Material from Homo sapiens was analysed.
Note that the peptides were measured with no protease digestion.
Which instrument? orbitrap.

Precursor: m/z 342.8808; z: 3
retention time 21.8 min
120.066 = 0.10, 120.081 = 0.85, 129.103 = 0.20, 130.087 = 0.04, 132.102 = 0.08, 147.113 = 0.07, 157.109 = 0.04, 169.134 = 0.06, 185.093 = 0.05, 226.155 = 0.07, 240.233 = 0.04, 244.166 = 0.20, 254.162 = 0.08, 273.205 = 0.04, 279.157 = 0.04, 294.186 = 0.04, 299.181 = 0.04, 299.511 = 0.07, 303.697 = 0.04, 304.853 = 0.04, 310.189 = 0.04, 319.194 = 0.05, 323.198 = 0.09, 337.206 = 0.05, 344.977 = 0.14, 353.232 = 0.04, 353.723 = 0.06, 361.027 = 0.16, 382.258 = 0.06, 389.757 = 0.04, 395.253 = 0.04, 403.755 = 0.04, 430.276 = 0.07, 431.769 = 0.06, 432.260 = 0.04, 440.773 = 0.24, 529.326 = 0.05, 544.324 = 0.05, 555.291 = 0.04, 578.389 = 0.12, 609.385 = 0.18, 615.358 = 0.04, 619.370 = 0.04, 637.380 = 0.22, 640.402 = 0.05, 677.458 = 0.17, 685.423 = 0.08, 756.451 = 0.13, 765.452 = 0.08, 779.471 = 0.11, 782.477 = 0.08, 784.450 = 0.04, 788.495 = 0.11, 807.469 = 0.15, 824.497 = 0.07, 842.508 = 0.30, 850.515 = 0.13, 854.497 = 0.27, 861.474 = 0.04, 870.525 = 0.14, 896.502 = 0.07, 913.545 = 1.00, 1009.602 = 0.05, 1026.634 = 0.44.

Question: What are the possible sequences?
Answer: RVRANARAL
Probability correct: 99%

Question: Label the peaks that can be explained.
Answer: 132.102 -> y1 | 430.276 -> y4 | 544.324 -> y5 | 615.358 -> y6 | 870.525 -> y8 | 299.181 -> b5 2+ | 824.497 -> b7 | 120.081 -> b2-NH3 2+ | 395.253 -> b3-NH3 | 807.469 -> b7-NH3 | 337.206 -> precursor-NH3 3+ | 1026.634 -> precursor

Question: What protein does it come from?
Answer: Tyrosine--tRNA ligase, mitochondrial (YARS2, Q9Y2Z4), residues 136 to 144.

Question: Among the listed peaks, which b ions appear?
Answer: b5 and b7.